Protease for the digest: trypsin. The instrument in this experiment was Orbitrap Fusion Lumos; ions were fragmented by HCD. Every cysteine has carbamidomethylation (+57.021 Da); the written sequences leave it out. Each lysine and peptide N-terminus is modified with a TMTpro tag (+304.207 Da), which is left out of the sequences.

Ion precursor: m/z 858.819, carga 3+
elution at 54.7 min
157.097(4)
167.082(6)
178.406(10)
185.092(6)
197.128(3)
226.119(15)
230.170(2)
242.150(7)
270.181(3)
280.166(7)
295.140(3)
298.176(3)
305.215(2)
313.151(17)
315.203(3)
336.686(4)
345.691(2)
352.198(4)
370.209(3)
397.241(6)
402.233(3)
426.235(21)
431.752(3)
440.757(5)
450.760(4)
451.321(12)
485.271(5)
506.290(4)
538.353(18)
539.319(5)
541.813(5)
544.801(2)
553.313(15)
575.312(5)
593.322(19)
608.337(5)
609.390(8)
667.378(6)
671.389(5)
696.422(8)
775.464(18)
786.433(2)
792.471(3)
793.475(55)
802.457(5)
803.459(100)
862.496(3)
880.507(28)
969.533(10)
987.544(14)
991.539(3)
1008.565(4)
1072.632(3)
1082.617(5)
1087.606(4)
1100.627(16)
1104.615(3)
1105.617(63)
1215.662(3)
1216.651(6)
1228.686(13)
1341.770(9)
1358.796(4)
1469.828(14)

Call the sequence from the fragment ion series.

For the precursor at m/z 858.819 in charge state 3+, the neutral mass is 2573.435 Da.

y ladder from the C-terminus, baseline water + proton = 19.018:
y1 451.321: +432.303 = K(+304.21)
y2 538.353: +87.032 = S
y3 609.390: +71.037 = A
y4 696.422: +87.032 = S
y5 793.475: +97.053 = P
y6 880.507: +87.032 = S
y7 1008.565: +128.058 = Q
y8 1105.617: +97.052 = P
Step from the last y ion to MH+: 1468.83 = a stretch that the mass alone does not identify

b-ion ladder, read starting at the N-terminus, from a single proton (1.007):
b2 506.290: +505.283 = possibly N + S, after taking off the terminal +304.21
b3 593.322: +87.032 = S
b5 803.459: +210.137 = possibly L/I + P
b7 987.544: +184.085 = possibly P + S
b8 1100.627: +113.083 = L/I
b9 1228.686: +128.059 = Q
b10 1341.770: +113.084 = L/I
b11 1469.828: +128.058 = Q

So far the sequence reads {505.283}S{210.137}{184.085}LQLQPQSPSASK, with masses in place of the unread parts. Leu and Ile weigh the same, so both are written L.

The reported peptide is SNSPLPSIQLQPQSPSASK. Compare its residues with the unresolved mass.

505.283 Da is (tmtpro)-SN, whose residues add up to 505.282.
210.137 Da is PL, whose residues add up to 210.137.
184.085 Da is PS, whose residues add up to 184.085.
Calculated mass 2573.431 Da; observed 2573.435 Da.

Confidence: secure
What each peak is:
y1: 451.32
y2: 538.35
y3: 609.39
y4: 696.42
y5: 793.48
y5++: 397.24
y6: 880.51
y6++: 440.76
y7: 1008.57
y8: 1105.62
y8++: 553.31
b2: 506.29
b3: 593.32
b5: 803.46
b7: 987.54
b8: 1100.63
b9: 1228.69
b10: 1341.77
b11: 1469.83
y5-H2O: 775.46
y6-H2O: 862.50
y6-H2O++: 431.75
y7-NH3: 991.54
y8-H2O: 1087.61
y8-NH3++: 544.80
y9-H2O: 1215.66
y9-NH3: 1216.65
y9-H2O++: 608.34
b3-H2O: 575.31
b5-NH3: 786.43
b7-H2O: 969.53
b8-H2O: 1082.62
a8: 1072.63
SP-CO internal: 157.10
SP-H2O internal: 167.08
SP internal: 185.09
QP internal: 226.12
IQ internal: 242.15
SPL-H2O internal: 280.17
PQS-H2O internal: 295.14
SPL internal: 298.18
PQS internal: 313.15
QLQ internal: 370.21
PSIQ internal: 426.24
PSIQL internal: 539.32
PSIQLQ internal: 667.38
cleaved tag: 305.22